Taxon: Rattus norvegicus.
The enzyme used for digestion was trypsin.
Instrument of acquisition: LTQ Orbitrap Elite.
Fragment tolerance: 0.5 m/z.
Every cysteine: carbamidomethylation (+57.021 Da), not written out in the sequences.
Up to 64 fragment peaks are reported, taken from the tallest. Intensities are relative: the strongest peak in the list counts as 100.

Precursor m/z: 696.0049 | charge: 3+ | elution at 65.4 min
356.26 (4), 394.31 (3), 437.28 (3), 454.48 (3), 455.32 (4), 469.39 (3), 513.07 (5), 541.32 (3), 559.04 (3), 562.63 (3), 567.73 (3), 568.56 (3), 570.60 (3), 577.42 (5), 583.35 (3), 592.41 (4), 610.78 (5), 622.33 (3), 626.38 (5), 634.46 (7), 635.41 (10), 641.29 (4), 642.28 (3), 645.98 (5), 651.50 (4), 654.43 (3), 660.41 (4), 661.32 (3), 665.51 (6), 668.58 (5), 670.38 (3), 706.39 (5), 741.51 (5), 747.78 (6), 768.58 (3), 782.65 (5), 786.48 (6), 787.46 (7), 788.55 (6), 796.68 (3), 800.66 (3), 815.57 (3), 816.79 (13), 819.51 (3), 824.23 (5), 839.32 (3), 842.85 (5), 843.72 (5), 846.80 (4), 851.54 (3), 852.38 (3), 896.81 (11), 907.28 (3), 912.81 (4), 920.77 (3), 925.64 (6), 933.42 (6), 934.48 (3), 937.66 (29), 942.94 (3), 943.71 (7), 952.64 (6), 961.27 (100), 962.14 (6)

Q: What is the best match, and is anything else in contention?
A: KTPWGIIEVENLNHCEF (prob. 99%)

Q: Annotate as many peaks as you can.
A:
y3+ 455.32
b16-H2O+++ or b16-NH3+++ 635.41
y5+ 706.39
b7+ 796.68
b14++ 816.79
y6+ 819.51
b15++ 896.81
b8+ 925.64
y7+ 933.42
y7+ iso1 934.48
b16++ 961.27

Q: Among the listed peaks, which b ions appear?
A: b7, b8, b14, b15 and b16.

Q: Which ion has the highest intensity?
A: The ion at m/z 961.27 is b16++, corresponding to the first 16 residues (KTPWGIIEVENLNHCE), charge 2+.

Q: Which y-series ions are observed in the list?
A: y3, y5, y6 and y7.